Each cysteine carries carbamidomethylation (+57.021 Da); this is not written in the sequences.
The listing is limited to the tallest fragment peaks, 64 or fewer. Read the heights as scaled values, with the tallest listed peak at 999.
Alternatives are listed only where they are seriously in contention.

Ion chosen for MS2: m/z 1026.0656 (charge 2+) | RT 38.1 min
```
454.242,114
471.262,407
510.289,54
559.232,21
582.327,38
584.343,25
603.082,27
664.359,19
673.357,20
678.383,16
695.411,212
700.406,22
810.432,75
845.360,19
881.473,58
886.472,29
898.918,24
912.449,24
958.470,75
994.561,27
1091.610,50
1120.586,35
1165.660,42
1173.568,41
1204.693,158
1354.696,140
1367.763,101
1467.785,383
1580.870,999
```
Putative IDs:
- VNYPIIADPNKEIIPQLN, probability 0.90
Modified residues: none | Bond coverage: 5 of 17 | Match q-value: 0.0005 | Termini: one end was not made by the enzyme
Identified fragments:
ion	m/z
b14	1580.870
y4	471.262
b13	1467.785
internal PNKEII	695.411
b12	1354.696
y10	1165.660
internal PNKEI	582.327
b8	886.472
y5	584.343
b6	700.406

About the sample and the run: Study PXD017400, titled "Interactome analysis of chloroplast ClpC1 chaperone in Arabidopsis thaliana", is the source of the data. The material is from Arabidopsis thaliana. Conditions of this sample: material: rosette leaf, StrepTactin affinity eluate. The protease here was trypsin. The instrument was Q Exactive.